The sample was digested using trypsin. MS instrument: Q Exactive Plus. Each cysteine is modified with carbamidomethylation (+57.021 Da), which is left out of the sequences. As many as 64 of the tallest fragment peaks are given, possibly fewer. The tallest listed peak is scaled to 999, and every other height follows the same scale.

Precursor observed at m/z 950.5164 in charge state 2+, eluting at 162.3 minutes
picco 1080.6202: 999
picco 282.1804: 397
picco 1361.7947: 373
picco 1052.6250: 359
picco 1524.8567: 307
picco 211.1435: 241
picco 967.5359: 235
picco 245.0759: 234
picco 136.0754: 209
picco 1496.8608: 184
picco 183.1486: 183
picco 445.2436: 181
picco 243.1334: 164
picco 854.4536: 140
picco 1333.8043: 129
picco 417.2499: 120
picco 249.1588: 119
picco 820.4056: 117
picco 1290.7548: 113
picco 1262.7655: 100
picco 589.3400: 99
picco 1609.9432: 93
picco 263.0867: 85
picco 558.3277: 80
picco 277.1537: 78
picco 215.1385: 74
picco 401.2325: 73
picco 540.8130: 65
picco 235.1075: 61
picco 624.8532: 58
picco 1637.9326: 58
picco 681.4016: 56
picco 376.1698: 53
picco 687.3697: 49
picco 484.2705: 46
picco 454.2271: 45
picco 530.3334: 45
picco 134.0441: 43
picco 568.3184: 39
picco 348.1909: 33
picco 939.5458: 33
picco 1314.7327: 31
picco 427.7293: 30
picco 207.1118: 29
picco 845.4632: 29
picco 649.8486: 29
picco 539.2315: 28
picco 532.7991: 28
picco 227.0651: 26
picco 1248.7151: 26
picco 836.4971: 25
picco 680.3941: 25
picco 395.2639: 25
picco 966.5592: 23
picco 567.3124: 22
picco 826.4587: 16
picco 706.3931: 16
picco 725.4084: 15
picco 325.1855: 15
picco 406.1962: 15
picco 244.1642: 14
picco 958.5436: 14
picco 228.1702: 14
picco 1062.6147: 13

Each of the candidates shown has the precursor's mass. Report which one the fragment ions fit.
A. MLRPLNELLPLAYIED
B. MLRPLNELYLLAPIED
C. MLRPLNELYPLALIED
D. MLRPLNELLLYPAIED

A; MLRPLNELLPLAYIED. Ion matches (b and y): 18 for A, 10 for B, 11 for C and 13 for D.

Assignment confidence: firm, 99%
Ions assigned: [(134.0441, "y1"), (136.0754, "imm(Y)"), (183.1486, "internal-PL-CO"), (207.1118, "internal-AY-CO"), (211.1435, "internal-PL"), (215.1385, "internal-EL-CO"), (235.1075, "internal-AY"), (243.1334, "internal-EL"), (245.0759, "y2-H2O"), (249.1588, "internal-YI-CO"), (263.0867, "y2"), (277.1537, "internal-YI"), (282.1804, "internal-PLA"), (325.1855, "internal-PLN"), (348.1909, "internal-LAY"), (376.1698, "y3"), (395.2639, "internal-LPLA"), (401.2325, "b3"), (406.1962, "internal-YIE"), (445.2436, "internal-PLAY"), (454.2271, "internal-PLNE"), (484.2705, "b8++"), (539.2315, "y4"), (540.8130, "b9++"), (558.3277, "internal-PLAYI"), (567.3124, "internal-PLNEL"), (589.3400, "b10++"), (680.3941, "internal-PLNELL"), (681.4016, "b12++"), (687.3697, "internal-PLAYIE"), (725.4084, "b6"), (820.4056, "y7"), (826.4587, "a7"), (854.4536, "b7"), (939.5458, "a8"), (967.5359, "b8"), (1052.6250, "a9"), (1062.6147, "b9-H2O"), (1080.6202, "b9"), (1262.7655, "a11"), (1290.7548, "b11"), (1333.8043, "a12"), (1361.7947, "b12"), (1496.8608, "a13"), (1524.8567, "b13"), (1609.9432, "a14"), (1637.9326, "b14")]